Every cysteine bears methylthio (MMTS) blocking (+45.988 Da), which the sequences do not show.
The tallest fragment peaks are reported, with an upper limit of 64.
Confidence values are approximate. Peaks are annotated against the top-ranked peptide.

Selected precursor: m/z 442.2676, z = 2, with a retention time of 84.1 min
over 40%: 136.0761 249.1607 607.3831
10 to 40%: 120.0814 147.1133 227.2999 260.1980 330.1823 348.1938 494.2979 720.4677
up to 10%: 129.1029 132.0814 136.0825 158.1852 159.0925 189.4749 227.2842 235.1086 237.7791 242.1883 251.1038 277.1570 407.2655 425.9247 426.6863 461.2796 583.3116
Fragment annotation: y1 at 147.1133; y2 at 260.1980; y3 at 407.2655; y4 at 494.2979; y5 at 607.3831; y6 at 720.4677; b2 at 277.1570; y1-18 at 129.1029; y2-18 at 242.1883; a2 at 249.1607; int(SF) at 235.1086; int(ISF-18) at 330.1823; int(ISF) at 348.1938; int(IISF) at 461.2796; imm. F at 120.0814; imm. Y at 136.0761
What it could be:
  YIISFLK - almost certain, 99%
PTMs: none
Elemental formula: C45H70N8O10
Share of listed intensity explained: 79%
Cleavages seen: 6 of 6
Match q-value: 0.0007
Order taken from the database: none

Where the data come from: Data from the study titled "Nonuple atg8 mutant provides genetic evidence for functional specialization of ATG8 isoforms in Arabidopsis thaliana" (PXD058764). The sample originates from Arabidopsis thaliana. Sample conditions: strain: Col-0; material: seedlings, 7-day-old; extract: streptavidin pull-down of biotinylated proteins, on-bead trypsin digest. enzyme=trypsin. MS/MS on Orbitrap Exploris 480, fragmentation by HCD.